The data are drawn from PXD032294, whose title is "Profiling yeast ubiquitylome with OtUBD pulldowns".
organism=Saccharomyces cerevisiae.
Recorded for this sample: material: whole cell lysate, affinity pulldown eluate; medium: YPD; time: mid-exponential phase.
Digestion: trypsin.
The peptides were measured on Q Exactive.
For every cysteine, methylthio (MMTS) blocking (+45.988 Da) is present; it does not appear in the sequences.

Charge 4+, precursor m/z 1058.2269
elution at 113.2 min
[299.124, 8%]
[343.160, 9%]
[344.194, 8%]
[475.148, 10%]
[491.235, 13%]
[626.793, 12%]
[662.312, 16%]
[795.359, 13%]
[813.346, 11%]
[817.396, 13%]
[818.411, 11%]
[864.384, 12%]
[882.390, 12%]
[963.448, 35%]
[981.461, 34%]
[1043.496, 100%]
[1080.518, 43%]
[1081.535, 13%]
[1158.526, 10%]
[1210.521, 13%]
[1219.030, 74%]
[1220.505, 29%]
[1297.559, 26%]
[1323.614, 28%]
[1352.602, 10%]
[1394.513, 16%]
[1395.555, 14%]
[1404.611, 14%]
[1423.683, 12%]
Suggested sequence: NDIHDLSSVVGDAVSQGVPDM[+15.9949]DGQTTDSSKDPEPNSEDKK, strong
Modifications: oxidation on M21
Molecular formula: C171H273N49O74S
Monoisotopic mass: 4228.8826 Da
Bonds covered: 12 of 39
Protein: Uncharacterized endoplasmic reticulum membrane protein YJR015W (YJR015W, P47090)
Residues: 26-65
Organism: Saccharomyces cerevisiae
Residues whose order the peaks leave open: N1-I3, H4-S7, G11-D12, S15-V18, P19-K30, P32-E33, P34-K40
What each peak is:
ion	m/z
y7+	817.40
y9+ +PE	1043.50
y10+ +D	1158.53
y22++	1219.03
y26++	1404.61
b3+ +NDI	343.16
b7+	795.36
b8+ +S	882.39
b9+ +V	981.46
b9++	491.24
b10+ +V	1080.52
b12++ +GD	626.79
b13+ +A	1323.61
b13++	662.31
b8-H2O+	864.38
b9-H2O+	963.45
int. PDM[+15.9949]D	475.15